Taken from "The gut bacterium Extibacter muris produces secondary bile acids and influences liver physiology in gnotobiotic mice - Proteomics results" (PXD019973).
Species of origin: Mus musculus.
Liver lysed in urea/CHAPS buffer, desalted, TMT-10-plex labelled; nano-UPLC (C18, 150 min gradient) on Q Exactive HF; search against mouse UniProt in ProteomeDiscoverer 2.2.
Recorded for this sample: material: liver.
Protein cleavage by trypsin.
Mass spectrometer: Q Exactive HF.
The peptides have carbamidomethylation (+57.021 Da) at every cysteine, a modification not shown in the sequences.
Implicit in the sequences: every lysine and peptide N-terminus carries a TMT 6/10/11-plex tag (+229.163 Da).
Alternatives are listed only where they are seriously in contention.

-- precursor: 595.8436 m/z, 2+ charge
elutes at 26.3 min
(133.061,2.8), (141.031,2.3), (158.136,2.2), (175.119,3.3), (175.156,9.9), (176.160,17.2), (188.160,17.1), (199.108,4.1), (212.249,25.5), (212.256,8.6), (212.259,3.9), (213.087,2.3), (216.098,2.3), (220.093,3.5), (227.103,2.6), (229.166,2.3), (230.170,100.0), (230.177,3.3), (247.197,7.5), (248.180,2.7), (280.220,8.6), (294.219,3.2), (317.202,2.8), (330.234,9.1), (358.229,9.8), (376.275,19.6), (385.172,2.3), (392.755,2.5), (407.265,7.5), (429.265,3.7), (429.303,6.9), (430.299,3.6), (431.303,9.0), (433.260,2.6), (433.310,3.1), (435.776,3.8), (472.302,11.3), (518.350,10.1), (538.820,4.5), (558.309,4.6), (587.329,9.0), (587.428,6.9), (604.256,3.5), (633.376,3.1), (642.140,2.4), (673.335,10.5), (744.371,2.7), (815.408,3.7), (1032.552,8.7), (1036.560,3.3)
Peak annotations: 376.275 = y1 +K; 518.350 = y3 +AA; 633.376 = y4 +D; 358.229 = b1 +Q; 429.265 = b2 +A; 558.309 = b3 +E; 673.335 = b4 +D; 744.371 = b5 +A; 815.408 = b6 +A; 429.303 = y2-H2O; 330.234 = a1; 587.329 = precursor-NH3^2+; 230.170 = whole tag
Ranking:
* QAEDAAK [secure]
Modified residues: only the fixed ones
Formula: C45[13C]8H89N11[15N]2O17
Error: +1.5 ppm
Intensity explained: 48%
Cleavages seen: 6 of 6
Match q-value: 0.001
From protein: SUMO-activating enzyme subunit 2 (Uba2, Q9Z1F9)
Order taken from the database: none